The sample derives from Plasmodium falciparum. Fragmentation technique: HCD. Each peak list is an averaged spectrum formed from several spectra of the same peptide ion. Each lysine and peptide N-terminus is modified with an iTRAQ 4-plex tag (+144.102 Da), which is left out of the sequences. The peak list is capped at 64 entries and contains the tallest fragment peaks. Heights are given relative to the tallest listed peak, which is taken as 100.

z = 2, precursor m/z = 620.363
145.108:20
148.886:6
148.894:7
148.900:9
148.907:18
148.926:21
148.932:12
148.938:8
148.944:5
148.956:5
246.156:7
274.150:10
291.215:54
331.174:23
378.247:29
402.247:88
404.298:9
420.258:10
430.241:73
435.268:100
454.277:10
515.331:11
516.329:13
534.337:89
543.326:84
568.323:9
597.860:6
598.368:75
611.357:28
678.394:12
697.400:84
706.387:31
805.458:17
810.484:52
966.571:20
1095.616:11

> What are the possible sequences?
EGVLYVGSK
Probability: 99%

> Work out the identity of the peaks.
145.108 -> cleaved tag, 246.156 -> a1, 274.150 -> b1, 291.215 -> y1, 331.174 -> b2, 378.247 -> y2, 402.247 -> a3, 430.241 -> b3, 435.268 -> y3, 515.331 -> a4, 516.329 -> y4-H2O, 534.337 -> y4, 543.326 -> b4, 611.357 -> parent-H2O²⁺, 678.394 -> a5, 697.400 -> y5, 706.387 -> b5, 805.458 -> b6, 810.484 -> y6, 966.571 -> y8

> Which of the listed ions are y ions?
y1, y2, y3, y4, y5, y6 and y8.